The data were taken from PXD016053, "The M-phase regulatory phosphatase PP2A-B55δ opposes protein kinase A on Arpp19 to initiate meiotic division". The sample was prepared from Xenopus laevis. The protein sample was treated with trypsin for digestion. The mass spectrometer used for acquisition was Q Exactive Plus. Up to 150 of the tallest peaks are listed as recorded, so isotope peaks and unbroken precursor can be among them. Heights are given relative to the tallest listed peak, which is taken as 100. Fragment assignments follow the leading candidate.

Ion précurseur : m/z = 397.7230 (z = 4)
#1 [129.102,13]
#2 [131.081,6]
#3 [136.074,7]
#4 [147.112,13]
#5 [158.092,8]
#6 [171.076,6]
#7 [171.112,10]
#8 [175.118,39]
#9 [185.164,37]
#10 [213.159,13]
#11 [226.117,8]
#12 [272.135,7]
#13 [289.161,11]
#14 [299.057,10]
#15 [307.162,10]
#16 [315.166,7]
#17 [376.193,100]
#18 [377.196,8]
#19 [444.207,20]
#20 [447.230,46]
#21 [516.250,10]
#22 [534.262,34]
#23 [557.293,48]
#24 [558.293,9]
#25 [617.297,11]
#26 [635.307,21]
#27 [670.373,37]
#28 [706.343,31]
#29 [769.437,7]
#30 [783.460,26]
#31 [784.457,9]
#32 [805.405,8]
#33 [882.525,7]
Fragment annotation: {"175.12": "y1 +R", "289.16": "y2 +N", "376.19": "y3 +S", "447.23": "y4 +A", "534.26": "y5 +S", "635.31": "y6 +T", "706.34": "y7 +A", "315.17": "b3 +ADK", "444.21": "b4 +E", "557.29": "b5 +L", "670.37": "b6 +I", "783.46": "b7 +I", "882.53": "b8 +V", "158.09": "y1-NH3", "272.14": "y2-NH3", "516.25": "y5-H2O", "617.30": "y6-H2O", "171.11": "internal VA", "185.16": "internal IV-CO", "213.16": "internal IV", "377.20": "y3 isotope", "558.29": "b5 isotope", "784.46": "b7 isotope"}
Candidate: ADKELIIVATSASNR, secure, 99%
Mods: none | Formula: C67H118N20O24 | Calculated monoisotopic mass: 1586.8628 Da | Share of listed intensity explained: 86% | Backbone bonds with an ion: 12 of 14 | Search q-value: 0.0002 | Taxon: Xenopus laevis